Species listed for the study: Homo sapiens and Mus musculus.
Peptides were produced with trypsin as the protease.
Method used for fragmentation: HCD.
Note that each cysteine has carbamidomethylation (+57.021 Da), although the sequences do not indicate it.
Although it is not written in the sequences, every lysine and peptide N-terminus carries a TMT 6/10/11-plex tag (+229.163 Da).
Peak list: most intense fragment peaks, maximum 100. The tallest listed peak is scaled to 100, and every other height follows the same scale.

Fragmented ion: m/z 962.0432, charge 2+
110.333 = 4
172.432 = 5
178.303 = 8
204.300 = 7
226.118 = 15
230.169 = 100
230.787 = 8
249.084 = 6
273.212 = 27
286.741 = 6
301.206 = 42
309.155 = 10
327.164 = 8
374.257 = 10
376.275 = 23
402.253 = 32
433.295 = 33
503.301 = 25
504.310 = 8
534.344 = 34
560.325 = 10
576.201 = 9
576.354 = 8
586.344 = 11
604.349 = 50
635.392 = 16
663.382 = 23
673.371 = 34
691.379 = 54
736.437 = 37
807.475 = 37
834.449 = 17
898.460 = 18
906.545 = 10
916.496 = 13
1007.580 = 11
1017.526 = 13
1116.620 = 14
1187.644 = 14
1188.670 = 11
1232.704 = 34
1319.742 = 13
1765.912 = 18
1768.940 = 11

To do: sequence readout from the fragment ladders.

The precursor, m/z 962.0432 with charge state 2+, has neutral mass 1922.072 Da.

Reading from the C-terminal end, the y series starts at water plus a proton (19.018):
y1 376.275: +357.257 = K(+229.16)
y2 433.295: +57.020 = G
y3 534.344: +101.049 = T
y4 635.392: +101.048 = T
y5 736.437: +101.045 = T
y6 807.475: +71.038 = A
y7 906.545: +99.070 = V
y8 1007.580: +101.035 = T
y10 1232.704: +225.124 = a gap consistent with P + Q
y11 1319.742: +87.038 = S
From the last y ion to the whole peptide (MH+): 603.34 = an open gap

With a proton (1.007) as the starting point, the b ladder from the N-terminus reads:
b1 301.206: +300.199 = A with the terminal +229.16
b2 402.253: +101.047 = T
b3 503.301: +101.048 = T
b4 604.349: +101.048 = T
b5 691.379: +87.030 = S
b7 916.496: +225.117 = a gap consistent with P + Q
b8 1017.526: +101.030 = T
b10 1187.644: +170.118 = a gap consistent with A + V, or G + L/I

From these steps alone: ATTTS[gap 225.117]TVATTTGK.

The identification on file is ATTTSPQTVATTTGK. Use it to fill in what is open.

Gap 225.117 -> PQ (225.111)
The whole peptide comes to 1922.073 Da, against 1922.072 measured.

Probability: 0.99
Marked peaks:
whole tag: 230.169
b5: 691.379
b4: 604.349
b1: 301.206
y5: 736.437
y6: 807.475
y10: 1232.704
b5-18: 673.371
y3: 534.344
y2: 433.295
b2: 402.253
a1: 273.212
b3: 503.301
y1: 376.275
a5: 663.382
y4: 635.392
internal-PQ: 226.118
b9: 1116.620
b10: 1187.644
b8: 1017.526
b7: 916.496
y11: 1319.742
y8: 1007.580
b4-18: 586.344
y7: 906.545
internal-PQT-18: 309.155
a2: 374.257
internal-PQT: 327.164
a4: 576.354